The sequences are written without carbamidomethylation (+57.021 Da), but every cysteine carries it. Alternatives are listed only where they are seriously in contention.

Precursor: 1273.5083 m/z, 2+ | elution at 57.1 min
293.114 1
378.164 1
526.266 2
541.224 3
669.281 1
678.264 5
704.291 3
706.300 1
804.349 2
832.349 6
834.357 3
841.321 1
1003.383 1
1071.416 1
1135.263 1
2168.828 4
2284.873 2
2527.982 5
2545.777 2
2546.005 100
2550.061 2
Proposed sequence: VYDYYQPSDQSETEYSFHCQ
Conf.: 90%
Modifications: only the fixed ones | Intensity explained: 86% | Bonds covered: 7 of 19 | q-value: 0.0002 | From protein: Alpha-2-macroglobulin-like isoform X1 (LOC113058412, A0A6P6LBY7) | Location: 1421-1440 | Order taken from the database: V1-D3, P7-E12, T13-E14, S16-Q20
Peaks accounted for:
678.264: y5
841.321: y6
1071.416: y8
1003.383: y16^2
2168.828: y17
378.164: b3
541.224: b4
704.291: b5
832.349: b6
804.349: a6
2546.005: precursor

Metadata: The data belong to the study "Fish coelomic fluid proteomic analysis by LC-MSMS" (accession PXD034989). Proteolysis: trypsin. The peptides were measured on timsTOF Pro.